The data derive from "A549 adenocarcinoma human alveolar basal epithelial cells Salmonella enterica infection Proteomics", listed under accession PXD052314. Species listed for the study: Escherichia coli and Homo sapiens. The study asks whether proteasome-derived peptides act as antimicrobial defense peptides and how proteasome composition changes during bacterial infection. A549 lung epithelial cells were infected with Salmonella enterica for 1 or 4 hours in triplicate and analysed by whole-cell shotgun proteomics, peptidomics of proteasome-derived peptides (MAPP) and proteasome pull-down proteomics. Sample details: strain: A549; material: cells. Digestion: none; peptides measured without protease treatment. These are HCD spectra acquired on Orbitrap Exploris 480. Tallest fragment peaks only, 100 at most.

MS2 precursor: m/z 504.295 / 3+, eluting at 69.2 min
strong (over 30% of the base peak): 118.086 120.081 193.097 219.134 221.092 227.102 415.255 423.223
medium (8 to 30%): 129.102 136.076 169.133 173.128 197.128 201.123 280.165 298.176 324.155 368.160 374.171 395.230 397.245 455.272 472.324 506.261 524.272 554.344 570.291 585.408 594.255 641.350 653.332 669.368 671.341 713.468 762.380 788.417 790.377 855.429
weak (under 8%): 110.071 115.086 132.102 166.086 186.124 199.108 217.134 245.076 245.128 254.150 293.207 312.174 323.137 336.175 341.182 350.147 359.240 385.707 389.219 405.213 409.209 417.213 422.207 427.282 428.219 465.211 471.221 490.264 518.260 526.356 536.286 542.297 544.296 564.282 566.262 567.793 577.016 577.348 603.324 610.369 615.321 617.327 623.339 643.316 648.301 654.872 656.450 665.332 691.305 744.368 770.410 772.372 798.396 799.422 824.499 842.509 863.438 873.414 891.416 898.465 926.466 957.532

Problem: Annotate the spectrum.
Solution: [(132.102, "y1"), (219.134, "b5-H2O++"), (293.207, "y5++"), (359.240, "y3"), (428.219, "b9++"), (455.272, "b5"), (472.324, "y4"), (554.344, "b6"), (585.408, "y5"), (654.872, "b13++"), (656.450, "y6"), (669.368, "b7"), (713.468, "y7"), (824.499, "y8-H2O"), (842.509, "y8"), (855.429, "b9"), (926.466, "b10"), (957.532, "y9")]

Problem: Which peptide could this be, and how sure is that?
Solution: ARGGIVDEGALLRAL - secure, 99%

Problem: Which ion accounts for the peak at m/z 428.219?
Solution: m/z 428.219: b9++, the first 9 residues (ARGGIVDEG), charge 2+.

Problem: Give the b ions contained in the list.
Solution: b5, b6, b7, b9, b10 and b13.

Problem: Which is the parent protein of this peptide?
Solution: D-3-phosphoglycerate dehydrogenase (PHGDH, O43175, Homo sapiens), residues 235 to 249.

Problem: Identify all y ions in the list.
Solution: y1, y3, y4, y5, y6, y7, y8 and y9.